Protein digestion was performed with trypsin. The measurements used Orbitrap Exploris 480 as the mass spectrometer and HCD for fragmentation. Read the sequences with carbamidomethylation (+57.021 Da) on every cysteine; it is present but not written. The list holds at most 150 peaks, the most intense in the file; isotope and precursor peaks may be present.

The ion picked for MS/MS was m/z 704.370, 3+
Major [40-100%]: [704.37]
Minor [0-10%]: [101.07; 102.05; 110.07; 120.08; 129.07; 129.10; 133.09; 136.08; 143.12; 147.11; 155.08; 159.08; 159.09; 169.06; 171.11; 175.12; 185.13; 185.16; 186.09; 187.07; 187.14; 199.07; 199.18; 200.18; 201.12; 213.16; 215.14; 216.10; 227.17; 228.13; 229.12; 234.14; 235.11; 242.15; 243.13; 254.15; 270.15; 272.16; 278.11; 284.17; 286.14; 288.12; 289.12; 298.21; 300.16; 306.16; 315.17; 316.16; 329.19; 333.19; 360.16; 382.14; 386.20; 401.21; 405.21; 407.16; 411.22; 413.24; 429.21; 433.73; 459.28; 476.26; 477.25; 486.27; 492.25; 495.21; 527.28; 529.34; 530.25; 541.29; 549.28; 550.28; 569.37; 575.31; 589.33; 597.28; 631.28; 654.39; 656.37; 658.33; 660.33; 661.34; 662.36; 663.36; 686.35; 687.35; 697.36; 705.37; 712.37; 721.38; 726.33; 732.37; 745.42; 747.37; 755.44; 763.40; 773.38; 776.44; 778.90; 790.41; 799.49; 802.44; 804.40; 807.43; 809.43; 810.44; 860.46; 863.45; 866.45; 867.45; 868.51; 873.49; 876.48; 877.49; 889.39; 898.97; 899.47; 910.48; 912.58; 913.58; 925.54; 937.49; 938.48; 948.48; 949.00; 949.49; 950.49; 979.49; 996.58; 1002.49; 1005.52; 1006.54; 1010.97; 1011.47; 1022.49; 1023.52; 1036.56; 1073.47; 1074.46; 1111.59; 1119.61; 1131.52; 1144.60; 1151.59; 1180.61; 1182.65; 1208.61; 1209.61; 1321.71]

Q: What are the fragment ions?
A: H immonium (110.07) | y1-H2O (129.10) | Y immonium (136.08) | y1 (147.11) | b2-NH3 (199.07) | b2 (216.10) | internal-VAG (228.13) | internal-AGI (242.15) | y2 (284.17) | internal-IGD (286.14) | b3 (315.17) | b4 (386.20) | y7++ (405.21) | y8++ (433.73) | y13++ (661.34) | precursor+++ (704.37) | y6 (712.37) | b8-NH3 (773.38) | b8 (790.41) | y7 (809.43) | y17++ (863.45) | y8 (866.45) | y8 13C (867.45) | y18++ (898.97) | y18++ 13C (899.47) | y9 (937.49) | y9 13C (938.48) | y20++ (1005.52) | y10 (1036.56) | y12-CH4SO (1144.60) | y11 (1151.59) | y12 (1208.61) | y12 13C (1209.61) | y13 (1321.71)

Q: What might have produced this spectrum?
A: TNVAGIYAIGDVAGPPM(ox)LAHK
Confidence in the match: 0.99
Probably mixed in: LIADAGLVGLPNAGK, 2+, precursor 704.91. Ions: b2 (227.17) | b3 (298.21) | b4 (413.24) | y5 (486.27) | b7 (654.39) | y7 (656.37) | y8 (755.44) | y11 (996.58) | y13 (1182.65)